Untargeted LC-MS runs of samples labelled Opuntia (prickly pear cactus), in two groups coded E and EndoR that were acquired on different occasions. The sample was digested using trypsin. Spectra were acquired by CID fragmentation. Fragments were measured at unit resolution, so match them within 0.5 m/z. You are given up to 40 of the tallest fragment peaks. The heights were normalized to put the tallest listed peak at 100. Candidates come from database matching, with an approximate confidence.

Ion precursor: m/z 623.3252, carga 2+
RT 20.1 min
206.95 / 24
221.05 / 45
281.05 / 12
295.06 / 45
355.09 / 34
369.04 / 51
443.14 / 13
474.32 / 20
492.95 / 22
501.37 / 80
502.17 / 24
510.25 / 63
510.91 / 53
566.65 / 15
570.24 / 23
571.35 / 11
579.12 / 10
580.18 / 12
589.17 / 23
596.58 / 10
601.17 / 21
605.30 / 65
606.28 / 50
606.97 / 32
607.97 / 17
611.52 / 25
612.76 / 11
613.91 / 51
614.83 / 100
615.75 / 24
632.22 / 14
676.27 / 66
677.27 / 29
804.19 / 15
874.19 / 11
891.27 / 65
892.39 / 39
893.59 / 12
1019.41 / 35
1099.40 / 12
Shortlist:
1. LLQSQSDNNVK, 0.99
Modified residues: none
Formula: C51H88N16O20
Bond coverage: 8 of 10
Measured neutral mass: 1244.636 Da
Residues the ladder does not order: N8-V10
Fragment ions:
295.06,y5++
355.09,b3
474.32,y4
510.25,y9++
566.65,y10++
570.24,b5
571.35,b5 isotope
589.17,y5
613.91,parent-H2O++
676.27,y6
677.27,y6 isotope
804.19,y7
891.27,y8
892.39,y8 isotope
1019.41,y9
1099.40,b10